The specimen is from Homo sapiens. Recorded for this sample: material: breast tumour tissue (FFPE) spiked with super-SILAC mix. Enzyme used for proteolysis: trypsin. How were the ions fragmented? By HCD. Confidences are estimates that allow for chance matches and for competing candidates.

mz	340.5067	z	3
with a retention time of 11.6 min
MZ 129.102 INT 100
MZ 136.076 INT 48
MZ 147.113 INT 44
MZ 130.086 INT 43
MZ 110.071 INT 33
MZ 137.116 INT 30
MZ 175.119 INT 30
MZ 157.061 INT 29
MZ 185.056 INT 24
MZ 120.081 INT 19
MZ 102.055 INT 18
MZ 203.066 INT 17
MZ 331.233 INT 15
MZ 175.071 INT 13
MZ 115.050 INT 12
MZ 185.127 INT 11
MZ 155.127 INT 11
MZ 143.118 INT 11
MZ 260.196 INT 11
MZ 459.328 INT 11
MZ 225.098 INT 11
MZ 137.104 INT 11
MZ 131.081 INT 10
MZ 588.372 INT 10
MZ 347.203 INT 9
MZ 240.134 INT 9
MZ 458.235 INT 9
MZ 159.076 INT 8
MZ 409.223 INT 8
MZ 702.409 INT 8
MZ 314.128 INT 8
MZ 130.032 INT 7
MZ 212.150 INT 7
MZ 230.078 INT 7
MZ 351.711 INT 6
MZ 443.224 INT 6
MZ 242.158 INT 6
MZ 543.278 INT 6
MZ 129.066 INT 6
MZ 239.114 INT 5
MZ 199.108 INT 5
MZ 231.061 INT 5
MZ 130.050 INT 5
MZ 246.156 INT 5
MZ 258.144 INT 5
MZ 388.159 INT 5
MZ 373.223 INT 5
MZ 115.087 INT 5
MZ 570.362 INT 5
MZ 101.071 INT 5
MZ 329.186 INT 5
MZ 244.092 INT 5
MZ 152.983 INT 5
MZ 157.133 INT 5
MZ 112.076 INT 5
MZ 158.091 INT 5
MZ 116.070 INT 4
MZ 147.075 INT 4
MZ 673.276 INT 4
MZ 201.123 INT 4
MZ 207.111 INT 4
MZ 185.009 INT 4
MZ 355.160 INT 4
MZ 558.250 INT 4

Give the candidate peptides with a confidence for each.
SDDNEKALK
P(correct): 99%

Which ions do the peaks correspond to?
102.055: Imm-E | 129.102: y1-H2O+ | 130.086: y1-NH3+ | 147.113: y1+ | 175.071: a2+ | 185.056: b2-H2O+ | 203.066: b2+ | 260.196: y2+ | 331.233: y3+ | 351.711: y6++ | 409.223: y7++ | 443.224: int. NEKA | 459.328: y4+ | 570.362: y5-H2O+ | 588.372: y5+ | 702.409: y6+

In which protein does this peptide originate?
Adenylate kinase 2, mitochondrial (AK2, P54819), residues 176 to 184.